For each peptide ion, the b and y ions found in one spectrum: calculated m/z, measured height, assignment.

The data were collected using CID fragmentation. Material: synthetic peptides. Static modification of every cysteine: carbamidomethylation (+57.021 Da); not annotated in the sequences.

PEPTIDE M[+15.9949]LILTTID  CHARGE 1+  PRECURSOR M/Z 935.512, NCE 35
• mass=374.211;height=309 = b3
• mass=487.295;height=327 = b4
• mass=562.308;height=182 = y5
• mass=588.343;height=291 = b5
• mass=675.392;height=73 = y6
• mass=689.390;height=400 = b6
• mass=802.474;height=999 = b7

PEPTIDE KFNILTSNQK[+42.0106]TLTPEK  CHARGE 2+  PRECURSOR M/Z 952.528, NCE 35
• mass=373.208;height=539 = y3
• mass=390.214;height=20 = b3
• mass=459.756;height=20 = b8++
• mass=474.256;height=240 = y4
• mass=493.779;height=20 = y8++
• mass=503.298;height=80 = b4
• mass=587.340;height=50 = y5
• mass=616.382;height=250 = b5
• mass=644.841;height=20 = y11++
• mass=688.388;height=220 = y6
• mass=717.429;height=130 = b6
• mass=757.925;height=50 = y13++
• mass=766.428;height=20 = b13++
• mass=804.461;height=60 = b7
• mass=814.946;height=30 = y14++
• mass=858.493;height=110 = y7
• mass=879.475;height=120 = b15++
• mass=888.481;height=200 = y15++
• mass=918.504;height=80 = b8
• mass=986.552;height=80 = y8
• mass=1046.563;height=60 = b9
• mass=1100.595;height=200 = y9
• mass=1187.627;height=559 = y10
• mass=1216.668;height=170 = b10
• mass=1288.674;height=999 = y11
• mass=1317.716;height=140 = b11
• mass=1401.758;height=539 = y12
• mass=1430.800;height=509 = b12
• mass=1514.842;height=290 = y13
• mass=1531.848;height=879 = b13
• mass=1628.885;height=110 = y14
• mass=1757.943;height=40 = b15
• mass=1775.954;height=60 = y15

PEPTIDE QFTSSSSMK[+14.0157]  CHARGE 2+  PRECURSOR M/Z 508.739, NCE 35
• mass=161.128;height=70 = y1
• mass=276.134;height=270 = b2
• mass=277.136;height=20 = y5++
• mass=292.169;height=120 = y2
• mass=371.176;height=529 = y7++
• mass=377.182;height=80 = b3
• mass=379.201;height=300 = y3
• mass=444.710;height=519 = y8++
• mass=464.214;height=30 = b4
• mass=466.233;height=709 = y4
• mass=551.246;height=40 = b5
• mass=553.265;height=979 = y5
• mass=640.297;height=999 = y6
• mass=725.310;height=10 = b7
• mass=741.345;height=869 = y7
• mass=888.413;height=80 = y8

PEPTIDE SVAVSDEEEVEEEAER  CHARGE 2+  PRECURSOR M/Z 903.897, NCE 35
• mass=258.145;height=40 = b3
• mass=304.162;height=70 = y2
• mass=357.213;height=140 = b4
• mass=375.199;height=200 = y3
• mass=444.245;height=40 = b5
• mass=504.241;height=270 = y4
• mass=559.272;height=50 = b6
• mass=560.244;height=30 = y9++
• mass=633.284;height=519 = y5
• mass=688.315;height=70 = b7
• mass=725.794;height=80 = y12++
• mass=762.326;height=969 = y6
• mass=775.329;height=270 = y13++
• mass=810.847;height=589 = y14++
• mass=817.357;height=120 = b8
• mass=860.381;height=50 = y15++
• mass=861.395;height=490 = y7
• mass=946.400;height=180 = b9
• mass=990.437;height=430 = y8
• mass=1045.468;height=260 = b10
• mass=1119.480;height=430 = y9
• mass=1174.511;height=150 = b11
• mass=1248.523;height=230 = y10
• mass=1303.554;height=120 = b12
• mass=1363.550;height=330 = y11
• mass=1432.596;height=250 = b13
• mass=1450.582;height=999 = y12
• mass=1503.633;height=60 = b14
• mass=1549.650;height=90 = y13
• mass=1620.687;height=60 = y14
• mass=1632.676;height=60 = b15

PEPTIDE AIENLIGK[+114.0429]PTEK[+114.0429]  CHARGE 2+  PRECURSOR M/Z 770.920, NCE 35
• mass=261.156;height=70 = y1
• mass=314.171;height=10 = b3
• mass=390.198;height=40 = y2
• mass=428.214;height=50 = b4
• mass=491.246;height=20 = y3
• mass=500.775;height=20 = y7++
• mass=541.298;height=250 = b5
• mass=588.299;height=999 = y4
• mass=614.338;height=20 = y9++
• mass=640.846;height=20 = b11++
• mass=654.382;height=180 = b6
• mass=678.859;height=70 = y10++
• mass=711.404;height=30 = b7
• mass=735.402;height=10 = y11++
• mass=830.437;height=150 = y5
• mass=887.458;height=799 = y6
• mass=953.541;height=599 = b8
• mass=1000.542;height=370 = y7
• mass=1113.626;height=40 = y8
• mass=1151.642;height=40 = b10
• mass=1227.669;height=40 = y9
• mass=1280.684;height=100 = b11
• mass=1356.712;height=10 = y10

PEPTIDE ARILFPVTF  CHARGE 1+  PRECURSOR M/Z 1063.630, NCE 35
• mass=341.230;height=100 = b3
• mass=366.202;height=30 = y3
• mass=454.314;height=340 = b4
• mass=463.255;height=649 = y4
• mass=601.382;height=999 = b5
• mass=610.324;height=300 = y5
• mass=698.435;height=100 = b6
• mass=723.408;height=30 = y6
• mass=797.503;height=350 = b7
• mass=836.492;height=50 = y7
• mass=898.551;height=899 = b8
• mass=992.593;height=90 = y8

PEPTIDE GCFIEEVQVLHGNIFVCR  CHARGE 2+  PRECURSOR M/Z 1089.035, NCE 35
• mass=335.150;height=40 = y2
• mass=365.128;height=20 = b3
• mass=434.218;height=50 = y3
• mass=478.212;height=30 = b4
• mass=581.286;height=150 = y4
• mass=607.254;height=30 = b5
• mass=656.821;height=10 = b11++
• mass=671.856;height=20 = y11++
• mass=694.370;height=70 = y5
• mass=721.390;height=40 = y12++
• mass=736.297;height=40 = b6
• mass=742.354;height=10 = b13++
• mass=785.912;height=50 = y13++
• mass=808.413;height=100 = y6
• mass=835.365;height=120 = b7
• mass=850.433;height=80 = y14++
• mass=865.435;height=879 = y7
• mass=872.430;height=20 = b15++
• mass=906.975;height=70 = y15++
• mass=921.964;height=10 = b16++
• mass=963.424;height=80 = b8
• mass=980.509;height=90 = y16++
• mass=1002.494;height=999 = y8
• mass=1060.524;height=120 = y17++
• mass=1062.492;height=240 = b9
• mass=1115.578;height=779 = y9
• mass=1175.577;height=160 = b10
• mass=1214.646;height=370 = y10
• mass=1312.635;height=420 = b11
• mass=1342.705;height=470 = y11
• mass=1369.657;height=80 = b12
• mass=1441.773;height=210 = y12
• mass=1483.700;height=70 = b13
• mass=1570.816;height=120 = y13
• mass=1596.784;height=170 = b14
• mass=1699.858;height=90 = y14
• mass=1743.852;height=60 = b15
• mass=1812.943;height=20 = y15
• mass=1842.921;height=110 = b16

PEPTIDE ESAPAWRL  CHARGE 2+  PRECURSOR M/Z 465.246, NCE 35
• mass=288.203;height=666 = y2
• mass=321.690;height=999 = y5++
• mass=357.208;height=143 = y6++
• mass=456.209;height=428 = b5
• mass=474.282;height=285 = y3
• mass=545.319;height=119 = y4
• mass=642.372;height=333 = y5
• mass=713.409;height=48 = y6